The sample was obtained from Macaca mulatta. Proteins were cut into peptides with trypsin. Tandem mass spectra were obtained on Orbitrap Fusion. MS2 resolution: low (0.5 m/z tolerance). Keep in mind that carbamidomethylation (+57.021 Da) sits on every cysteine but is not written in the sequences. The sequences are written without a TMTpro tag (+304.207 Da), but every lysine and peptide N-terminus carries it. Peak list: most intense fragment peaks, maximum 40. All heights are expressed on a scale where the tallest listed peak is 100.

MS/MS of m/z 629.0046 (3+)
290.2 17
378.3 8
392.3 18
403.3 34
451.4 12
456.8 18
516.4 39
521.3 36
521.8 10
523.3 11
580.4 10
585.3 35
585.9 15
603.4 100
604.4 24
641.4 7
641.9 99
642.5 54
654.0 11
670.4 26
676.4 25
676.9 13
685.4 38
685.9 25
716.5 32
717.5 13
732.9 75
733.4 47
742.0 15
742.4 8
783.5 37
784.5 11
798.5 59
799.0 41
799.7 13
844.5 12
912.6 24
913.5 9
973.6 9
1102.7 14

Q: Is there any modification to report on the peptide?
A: Yes; oxidation on M2.

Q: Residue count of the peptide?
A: The peptide has 13 residues.

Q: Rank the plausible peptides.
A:
  AM(ox)FIEEQLSLLDR	0.99

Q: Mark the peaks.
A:
290.2 y2
392.3 b4++
403.3 y3
456.8 b5++
516.4 y4
521.3 b6++
523.3 b2
585.3 b7++
603.4 y5
604.4 y5 13C
641.9 b8++
642.5 a3
670.4 b3
676.4 b9-H2O++
685.4 b9++
716.5 y6
717.5 y6 13C
732.9 b10-H2O++
742.0 b10++
783.5 b4
784.5 b4 13C
798.5 b11++
844.5 y7
912.6 b5
913.5 b5 13C
973.6 y8
1102.7 y9

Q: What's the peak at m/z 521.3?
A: The peak at m/z 521.3 is b6++: the first 6 residues (AMFIEE), charge 2+.